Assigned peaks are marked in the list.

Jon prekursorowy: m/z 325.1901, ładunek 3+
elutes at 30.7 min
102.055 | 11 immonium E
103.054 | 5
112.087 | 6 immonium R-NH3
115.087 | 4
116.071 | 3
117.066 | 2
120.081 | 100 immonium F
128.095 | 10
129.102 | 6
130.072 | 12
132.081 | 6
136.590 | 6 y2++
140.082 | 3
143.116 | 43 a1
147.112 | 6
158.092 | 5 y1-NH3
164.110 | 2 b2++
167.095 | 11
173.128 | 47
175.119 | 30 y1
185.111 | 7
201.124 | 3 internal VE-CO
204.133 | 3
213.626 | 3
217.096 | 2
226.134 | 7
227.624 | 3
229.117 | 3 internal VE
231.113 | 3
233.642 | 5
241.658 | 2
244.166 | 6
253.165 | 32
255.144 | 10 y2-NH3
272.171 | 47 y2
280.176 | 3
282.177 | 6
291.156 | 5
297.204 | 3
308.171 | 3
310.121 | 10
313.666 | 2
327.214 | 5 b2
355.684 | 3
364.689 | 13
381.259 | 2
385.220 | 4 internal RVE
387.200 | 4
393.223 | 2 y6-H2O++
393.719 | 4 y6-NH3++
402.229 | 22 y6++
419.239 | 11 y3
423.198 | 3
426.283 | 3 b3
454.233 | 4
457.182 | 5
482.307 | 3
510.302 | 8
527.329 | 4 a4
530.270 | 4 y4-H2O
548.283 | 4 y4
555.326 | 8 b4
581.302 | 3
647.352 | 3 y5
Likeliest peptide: [Carbamidomethyl]-LRVEFPR
Confidence in the match: likely, 80%
Precursor neutral mass: 972.548 Da

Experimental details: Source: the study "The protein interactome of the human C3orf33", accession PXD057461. This sample is of Homo sapiens origin. Conditions of this sample: strain: U2OS; material: cells; genotype: stable expression of 3xFlag-tagged C3orf33; treatment: anti-Flag affinity purification; medium: DMEM high glucose with 10% FBS; extract: anti-Flag bead eluate (3xFlag peptide competition). Digestion was done with trypsin. The instrument in this experiment was Q Exactive.